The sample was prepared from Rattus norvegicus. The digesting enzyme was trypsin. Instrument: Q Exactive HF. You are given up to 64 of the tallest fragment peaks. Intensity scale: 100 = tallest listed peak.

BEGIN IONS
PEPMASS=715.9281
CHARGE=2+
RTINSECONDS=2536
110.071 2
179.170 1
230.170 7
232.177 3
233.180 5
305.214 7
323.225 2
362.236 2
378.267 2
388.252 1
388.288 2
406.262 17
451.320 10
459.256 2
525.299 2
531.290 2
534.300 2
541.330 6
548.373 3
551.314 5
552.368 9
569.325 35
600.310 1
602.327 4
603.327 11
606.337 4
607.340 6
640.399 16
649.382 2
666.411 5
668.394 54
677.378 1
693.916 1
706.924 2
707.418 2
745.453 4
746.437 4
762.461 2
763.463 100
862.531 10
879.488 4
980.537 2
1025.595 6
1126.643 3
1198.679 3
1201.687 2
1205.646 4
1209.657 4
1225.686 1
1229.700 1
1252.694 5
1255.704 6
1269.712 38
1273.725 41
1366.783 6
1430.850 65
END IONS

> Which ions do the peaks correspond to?
763.463 = y4; 1430.850 = prec; 668.394 = b3; 569.325 = b2; 406.262 = b1; 640.399 = a3; 862.531 = y5; 451.320 = y1; 552.368 = y2; 305.214 = cleaved tag; 1025.595 = y6; 541.330 = a2; 551.314 = b2-H2O; 666.411 = y3; 879.488 = b5; 746.437 = y4-NH3; 745.453 = y4-H2O; 378.267 = a1; 980.537 = b6; 707.418 = prec-NH3^2; 706.924 = prec-H2O^2; 649.382 = y3-NH3

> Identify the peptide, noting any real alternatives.
[+304.2071]-TYVPNTK[+304.2071], 99%

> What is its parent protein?
Calcium-binding and coiled-coil domain-containing protein 1 (Calcoco1, Q66HR5), residues 23 to 29.